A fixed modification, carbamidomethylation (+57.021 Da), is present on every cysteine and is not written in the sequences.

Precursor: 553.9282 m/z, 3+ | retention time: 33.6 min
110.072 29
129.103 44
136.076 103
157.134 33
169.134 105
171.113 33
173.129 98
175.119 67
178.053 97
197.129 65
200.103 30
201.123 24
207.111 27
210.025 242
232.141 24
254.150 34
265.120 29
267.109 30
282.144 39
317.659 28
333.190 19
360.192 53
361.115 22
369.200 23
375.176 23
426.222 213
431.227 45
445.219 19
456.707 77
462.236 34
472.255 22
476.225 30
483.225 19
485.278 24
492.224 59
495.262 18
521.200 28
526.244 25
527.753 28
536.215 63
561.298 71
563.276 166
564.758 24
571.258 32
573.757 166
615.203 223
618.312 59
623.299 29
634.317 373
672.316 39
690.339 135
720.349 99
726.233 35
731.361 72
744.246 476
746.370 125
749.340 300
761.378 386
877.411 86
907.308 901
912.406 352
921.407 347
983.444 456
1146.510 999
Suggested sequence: LGM(ox)PVYAYDAHGHGR (confidence 99%)
Modifications: oxidation on M3
Elemental formula: C73H106N22O21S
Bond coverage: 12 of 14
Neutral mass: 1658.763 Da
Residues the ladder does not order: L1-G2, M3-P4
Assigned peaks: 110.07 immonium H, 136.08 immonium Y, 169.13 internal PV-CO, 171.11 b2, 175.12 y1, 197.13 internal PV, 232.14 y2, 254.15 b3-CH4SO, 282.14 y5^2+, 317.66 y6^2+, 360.19 internal PVY, 369.20 y3, 375.18 y7^2+, 426.22 y4, 431.23 internal PVYA, 456.71 y8^2+, 483.23 y9-H2O^2+, 492.22 y9^2+, 563.28 y5, 564.76 y10-H2O^2+, 573.76 y10^2+, 623.30 y11^2+, 634.32 y6, 749.34 y7, 912.41 y8, 983.44 y9, 1146.51 y10
Likely co-fragmented peptide: ALCAEVEASR/2 at m/z 553.27, with 333.19 y3, 561.30 y5, 690.34 y6, 761.38 y7, 921.41 y8

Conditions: Sample source (organism): Chlamydomonas reinhardtii. Recorded for this sample: material: isolated lipid droplets; treatment: nitrogen starvation; genotype: abhd1-1 knockout. Protease used: trypsin. For these measurements the instrument was Q Exactive HF.